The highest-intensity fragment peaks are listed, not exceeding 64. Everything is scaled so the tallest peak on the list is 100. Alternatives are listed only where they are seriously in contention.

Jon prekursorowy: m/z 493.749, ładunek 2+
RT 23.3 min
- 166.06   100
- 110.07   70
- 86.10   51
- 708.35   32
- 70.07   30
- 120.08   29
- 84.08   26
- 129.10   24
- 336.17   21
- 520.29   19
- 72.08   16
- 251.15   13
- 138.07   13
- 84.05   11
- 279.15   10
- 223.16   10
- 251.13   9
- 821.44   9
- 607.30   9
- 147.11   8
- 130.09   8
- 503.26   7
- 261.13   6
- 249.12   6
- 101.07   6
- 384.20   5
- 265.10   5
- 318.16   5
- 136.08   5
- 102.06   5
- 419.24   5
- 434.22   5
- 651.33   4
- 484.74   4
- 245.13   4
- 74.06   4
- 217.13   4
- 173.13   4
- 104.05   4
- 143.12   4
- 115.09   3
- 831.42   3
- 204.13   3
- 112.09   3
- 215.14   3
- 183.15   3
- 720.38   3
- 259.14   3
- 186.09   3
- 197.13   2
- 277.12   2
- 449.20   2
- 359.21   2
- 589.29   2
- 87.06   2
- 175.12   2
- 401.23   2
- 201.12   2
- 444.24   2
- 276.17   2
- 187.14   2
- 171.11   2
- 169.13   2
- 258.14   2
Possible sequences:
1) (+27.99)-HLGMPFRT - probable, 90%
PTMs: formylation on the N-terminus | Molecular formula: C44H67N13O11S | Monoisotopic mass: 985.4804 Da | Explained intensity: 70% | Bond coverage: 6 of 7 | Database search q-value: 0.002 | Species: Nitrospira moscoviensis
Annotation:
- 70.07: P immonium
- 74.06: T immonium
- 86.10: L/I immonium
- 102.06: y1-H2O+
- 104.05: M immonium
- 110.07: H immonium
- 112.09: R-NH3 immonium
- 120.08: F immonium
- 138.07: a1+
- 143.12: int. LG-CO
- 166.06: b1+
- 171.11: int. LG
- 217.13: int. PF-CO
- 245.13: int. PF
- 251.15: a2+
- 259.14: y2-NH3+
- 261.13: b2-H2O+
- 276.17: y2+
- 279.15: b2+
- 318.16: b3-H2O+
- 336.17: b3+
- 401.23: int. PFR
- 434.22: b7++
- 449.20: b4-H2O+
- 484.74: prec-H2O++
- 503.26: y4-NH3+
- 520.29: y4+
- 651.33: y5+
- 708.35: y6+
- 821.44: y7+

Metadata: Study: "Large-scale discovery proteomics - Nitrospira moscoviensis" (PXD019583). Organism of origin: Nitrospira moscoviensis. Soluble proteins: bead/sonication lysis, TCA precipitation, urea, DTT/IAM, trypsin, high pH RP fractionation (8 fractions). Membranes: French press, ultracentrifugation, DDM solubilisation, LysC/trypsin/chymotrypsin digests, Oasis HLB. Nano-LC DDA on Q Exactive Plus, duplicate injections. Sample details: strain: M-1; genome: NZ_CP011801.1; material: cells; medium: NOB mineral salts medium with nitrite; setting: membrane bioreactor, steady state; extract: membrane protein fraction (DDM solubilised). The sample was digested using trypsin.